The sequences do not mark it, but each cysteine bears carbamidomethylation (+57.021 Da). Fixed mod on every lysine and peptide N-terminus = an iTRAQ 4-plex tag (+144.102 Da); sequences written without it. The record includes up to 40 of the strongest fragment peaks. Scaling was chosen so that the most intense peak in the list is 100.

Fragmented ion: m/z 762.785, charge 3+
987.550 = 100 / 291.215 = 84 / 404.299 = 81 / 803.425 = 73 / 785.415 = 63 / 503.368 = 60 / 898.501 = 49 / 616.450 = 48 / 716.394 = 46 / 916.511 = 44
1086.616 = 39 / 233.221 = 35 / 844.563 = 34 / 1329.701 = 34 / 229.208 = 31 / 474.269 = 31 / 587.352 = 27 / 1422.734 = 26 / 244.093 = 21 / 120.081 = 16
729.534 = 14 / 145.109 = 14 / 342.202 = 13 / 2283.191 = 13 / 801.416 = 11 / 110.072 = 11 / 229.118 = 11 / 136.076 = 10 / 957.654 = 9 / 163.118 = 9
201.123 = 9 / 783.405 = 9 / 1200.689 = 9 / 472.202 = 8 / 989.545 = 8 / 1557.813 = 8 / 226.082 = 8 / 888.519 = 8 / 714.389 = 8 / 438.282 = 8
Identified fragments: 291.22 [y1] | 404.30 [y2] | 503.37 [y3] | 616.45 [y4] | 729.53 [y5] | 844.56 [y6] | 957.65 [y7] | 474.27 [b3] | 587.35 [b4] | 716.39 [b5] | 803.43 [b6] | 916.51 [b7] | 987.55 [b8] | 1086.62 [b9] | 1329.70 [b11] | 1557.81 [b13] | 785.42 [b6-18] | 898.50 [b7-18] | 888.52 [a7] | 201.12 [internal SI] | 226.08 [internal NE-18] | 229.12 [internal ID] | 244.09 [internal NE] | 342.20 [internal IDI] | 472.20 [internal NEID] | 145.11 [intact tag]
Peptide call: LSELESIAVNEIDILVLK - confident
Formula: C98[13C]6H180N22[15N]2O32; Monoisotopic mass: 2285.3337 Da; Share of listed intensity explained: 82%; Cleavages seen: 14 of 17; Protein: Large ribosomal subunit protein uL15 (rplO, Q5F5U6); Protein's organism: Neisseria gonorrhoeae; Order not shown by the fragments: L1-E3, N10-E11

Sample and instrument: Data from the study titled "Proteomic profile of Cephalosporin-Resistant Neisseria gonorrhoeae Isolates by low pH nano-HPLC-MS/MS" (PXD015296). The biological material was derived from Neisseria gonorrhoeae. Cleavage enzyme: trypsin. Measurements were performed with Q Exactive as the instrument.